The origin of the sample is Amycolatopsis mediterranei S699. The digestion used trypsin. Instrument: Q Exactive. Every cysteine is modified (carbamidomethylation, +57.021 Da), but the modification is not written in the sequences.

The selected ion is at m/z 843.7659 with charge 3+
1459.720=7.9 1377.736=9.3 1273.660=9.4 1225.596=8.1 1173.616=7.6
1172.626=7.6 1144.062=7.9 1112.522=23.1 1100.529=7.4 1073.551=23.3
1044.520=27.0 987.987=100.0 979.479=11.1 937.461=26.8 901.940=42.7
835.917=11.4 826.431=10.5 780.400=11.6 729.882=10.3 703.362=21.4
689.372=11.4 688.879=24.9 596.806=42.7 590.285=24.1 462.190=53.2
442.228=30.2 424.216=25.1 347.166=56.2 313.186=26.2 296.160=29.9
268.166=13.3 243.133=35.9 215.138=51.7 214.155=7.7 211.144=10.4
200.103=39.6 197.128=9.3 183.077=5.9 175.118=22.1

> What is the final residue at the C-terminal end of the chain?
Arginine (R).

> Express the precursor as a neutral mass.
2528.276 Da. Working: subtract the proton mass 1.00728 from the m/z, then multiply by 3.

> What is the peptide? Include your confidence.
#1 ELAQITADQTGQTVEQIIKDGDR, probability 99%

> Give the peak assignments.
y1 at 175.118, int AQ at 200.103, a2 at 215.138, b2 at 243.133, b3-H2O at 296.160, int LAQ at 313.186, y3 at 347.166, b4-H2O at 424.216, b4 at 442.228, y4 at 462.190, y5 at 590.285, y6 at 703.362, y13^2 at 729.882, y14^2 at 780.400, y15-NH3^2 at 835.917, y16^2 at 901.940, y17^2 at 937.461, y18-NH3^2 at 979.479, y18^2 at 987.987, y19^2 at 1044.520, y9 at 1073.551, y21^2 at 1144.062, y10 at 1172.626, y11 at 1273.660

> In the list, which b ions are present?
b2 and b4.

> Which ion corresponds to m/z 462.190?
Peak m/z 462.190 -> y4: the last 4 residues (DGDR), charge 1+.

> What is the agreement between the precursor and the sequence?
Calculation gives m/z 843.7646, hence an error of +1.6 ppm.

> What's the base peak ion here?
m/z 987.987 corresponds to y18^2, i.e. the last 18 residues (TADQTGQTVEQIIKDGDR), charge 2+.